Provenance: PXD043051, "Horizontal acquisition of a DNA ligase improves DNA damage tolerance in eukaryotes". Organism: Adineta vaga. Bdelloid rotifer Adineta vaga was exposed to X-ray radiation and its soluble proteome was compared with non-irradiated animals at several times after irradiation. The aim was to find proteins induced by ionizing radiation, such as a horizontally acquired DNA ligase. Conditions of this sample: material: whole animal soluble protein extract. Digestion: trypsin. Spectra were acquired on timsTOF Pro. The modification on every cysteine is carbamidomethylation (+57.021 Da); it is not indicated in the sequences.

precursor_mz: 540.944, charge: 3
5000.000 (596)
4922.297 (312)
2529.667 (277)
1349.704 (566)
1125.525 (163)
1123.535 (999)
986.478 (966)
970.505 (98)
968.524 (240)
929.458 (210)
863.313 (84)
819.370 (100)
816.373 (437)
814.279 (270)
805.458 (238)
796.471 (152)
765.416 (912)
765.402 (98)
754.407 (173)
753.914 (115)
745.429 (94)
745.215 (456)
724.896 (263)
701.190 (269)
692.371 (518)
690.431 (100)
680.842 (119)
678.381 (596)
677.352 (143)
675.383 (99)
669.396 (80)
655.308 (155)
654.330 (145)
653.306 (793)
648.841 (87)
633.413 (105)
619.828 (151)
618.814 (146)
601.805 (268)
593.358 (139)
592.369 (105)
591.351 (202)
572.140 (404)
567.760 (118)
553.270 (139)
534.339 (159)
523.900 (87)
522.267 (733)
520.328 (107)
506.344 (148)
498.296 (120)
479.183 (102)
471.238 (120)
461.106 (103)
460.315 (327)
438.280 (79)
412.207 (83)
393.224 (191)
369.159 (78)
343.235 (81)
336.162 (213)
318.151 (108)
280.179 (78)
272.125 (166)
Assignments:
ion	m/z
y3 +AFR	393.224
y4 +E	522.267
y5 +M	653.306
y6 +Y	816.373
y7 +L	929.458
y8 +G	986.478
y9 +H	1123.535
y10^2 +L	618.814
y11 +I	1349.704
y12^2 +V	724.896
b3 +DGV	272.125
b5 +IL	498.296
b7 +HG	692.371
b8 +L	805.458
b9 +Y	968.524
y5-H2O^2	318.151
y9-H2O^2	553.270
int. HGLY	471.238
Match: DGVILHGLYMEAFR
Confidence: 99%
Monoisotopic mass: 1619.8130 Da; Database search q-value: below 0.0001; Residues the ladder does not order: D1-G2, A12-R14